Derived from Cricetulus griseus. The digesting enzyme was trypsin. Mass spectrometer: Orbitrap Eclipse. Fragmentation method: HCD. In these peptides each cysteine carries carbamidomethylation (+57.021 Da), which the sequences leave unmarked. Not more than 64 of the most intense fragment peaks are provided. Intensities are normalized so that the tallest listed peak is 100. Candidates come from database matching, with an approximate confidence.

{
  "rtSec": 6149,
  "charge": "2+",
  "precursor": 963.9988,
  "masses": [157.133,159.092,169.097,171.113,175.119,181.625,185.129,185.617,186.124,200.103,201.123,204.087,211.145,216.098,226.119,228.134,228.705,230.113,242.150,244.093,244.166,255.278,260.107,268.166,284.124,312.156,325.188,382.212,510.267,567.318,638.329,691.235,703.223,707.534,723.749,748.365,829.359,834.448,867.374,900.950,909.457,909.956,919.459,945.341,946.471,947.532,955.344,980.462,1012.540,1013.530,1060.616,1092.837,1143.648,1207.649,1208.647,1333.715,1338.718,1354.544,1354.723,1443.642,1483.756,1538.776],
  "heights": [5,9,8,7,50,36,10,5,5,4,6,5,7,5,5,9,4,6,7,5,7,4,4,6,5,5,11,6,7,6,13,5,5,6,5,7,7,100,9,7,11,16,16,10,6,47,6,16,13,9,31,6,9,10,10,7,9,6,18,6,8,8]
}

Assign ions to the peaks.
175.12 y1 +R, 510.27 y4 +STF, 638.33 y6 +GA, 834.45 y8 +PV, 947.53 y9 +L, 1060.62 y10 +I, 1207.65 y11 +M[Oxidation], 1354.72 y12 +F, 1483.76 y13 +E, 185.13 b2 +LA, 867.37 b7, 980.46 b8 +I, 1143.65 y11-CH4SO, 157.13 a2, 211.15 int. LP, 216.10 int. GAS, 228.13 int. VGA, 260.11 int. MQ, 325.19 int. PVGA, 1208.65 y11+i

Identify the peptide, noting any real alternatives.
LAMQEFM[Oxidation]ILPVGASTFR [99%]

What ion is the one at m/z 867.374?
The peak at m/z 867.374 belongs to b7, i.e. the first 7 residues (LAMQEFM), charge 1+.

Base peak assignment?
That peak, m/z 834.448, is y8: the last 8 residues (PVGASTFR), charge 1+.

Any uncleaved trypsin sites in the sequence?
It has none.

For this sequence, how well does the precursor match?
Referenced to the computed m/z of 963.9944, the error is +4.5 ppm.